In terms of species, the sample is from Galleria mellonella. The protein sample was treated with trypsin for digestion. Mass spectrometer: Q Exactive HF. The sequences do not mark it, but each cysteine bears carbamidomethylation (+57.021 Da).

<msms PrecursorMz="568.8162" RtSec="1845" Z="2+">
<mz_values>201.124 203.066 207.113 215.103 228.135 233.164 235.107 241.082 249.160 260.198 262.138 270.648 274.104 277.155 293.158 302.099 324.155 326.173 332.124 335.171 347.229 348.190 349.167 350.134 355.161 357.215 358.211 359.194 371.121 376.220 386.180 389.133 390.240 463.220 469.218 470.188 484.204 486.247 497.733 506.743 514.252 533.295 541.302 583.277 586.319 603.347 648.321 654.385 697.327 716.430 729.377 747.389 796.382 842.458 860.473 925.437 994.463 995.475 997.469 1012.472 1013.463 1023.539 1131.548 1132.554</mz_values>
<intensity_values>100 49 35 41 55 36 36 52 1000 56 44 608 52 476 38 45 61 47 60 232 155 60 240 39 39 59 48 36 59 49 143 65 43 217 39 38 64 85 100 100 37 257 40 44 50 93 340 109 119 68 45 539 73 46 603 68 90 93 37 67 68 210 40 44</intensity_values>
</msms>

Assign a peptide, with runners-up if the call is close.
IYIVN[+0.9840]GESIK (99%)

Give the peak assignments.
  201.124 SI internal
  215.103 VN[+0.9840] internal
  249.160 a2
  260.198 y2
  274.104 GES internal
  277.155 b2
  302.099 N[+0.9840]GE internal
  347.229 y3
  389.133 N[+0.9840]GES internal
  390.240 b3
  533.295 y5
  586.319 b5-H2O
  648.321 y6
  729.377 y7-H2O
  747.389 y7
  842.458 y8-H2O
  860.473 y8
  1023.539 y9

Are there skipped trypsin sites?
Zero.

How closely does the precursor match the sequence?
The theoretical m/z is 568.8135, which gives an error of +4.7 ppm.